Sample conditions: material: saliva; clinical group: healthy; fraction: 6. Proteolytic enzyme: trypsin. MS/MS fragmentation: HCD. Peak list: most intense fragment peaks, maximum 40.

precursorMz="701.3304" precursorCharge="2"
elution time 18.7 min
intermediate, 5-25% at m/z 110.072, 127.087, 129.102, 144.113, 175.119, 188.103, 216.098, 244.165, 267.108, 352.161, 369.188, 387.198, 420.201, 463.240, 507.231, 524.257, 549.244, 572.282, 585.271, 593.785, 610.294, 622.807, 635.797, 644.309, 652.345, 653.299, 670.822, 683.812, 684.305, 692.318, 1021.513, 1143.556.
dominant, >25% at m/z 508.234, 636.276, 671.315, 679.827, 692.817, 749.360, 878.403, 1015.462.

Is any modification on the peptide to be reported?
Yes, the peptide has carbamylation on the N-terminus.

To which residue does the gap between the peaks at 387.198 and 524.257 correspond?
The gap equals 137.059 and corresponds to histidine (H), which has a residue mass of 137.059.

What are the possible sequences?
[Carbamyl]-NTKHEISEMNR, 0.98

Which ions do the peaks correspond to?
1015.462 (y8+), 692.817 (parent-NH3++), 878.403 (y7+), 508.234 (y8++), 749.360 (y6+), 636.276 (y5+), 387.198 (b3+), 110.072 (Imm-H), 572.282 (y9++), 175.119 (y1+), 420.201 (y3+), 369.188 (b3-H2O+), 653.299 (b5+), 549.244 (y4+), 267.108 (HE internal), 622.807 (y10++), 692.318 (parent-H2O++), 524.257 (b4+), 1143.556 (y9+), 507.231 (b4-NH3+)

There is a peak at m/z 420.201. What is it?
Identity of m/z 420.201: y3+ - the last 3 residues (MNR), charge 1+.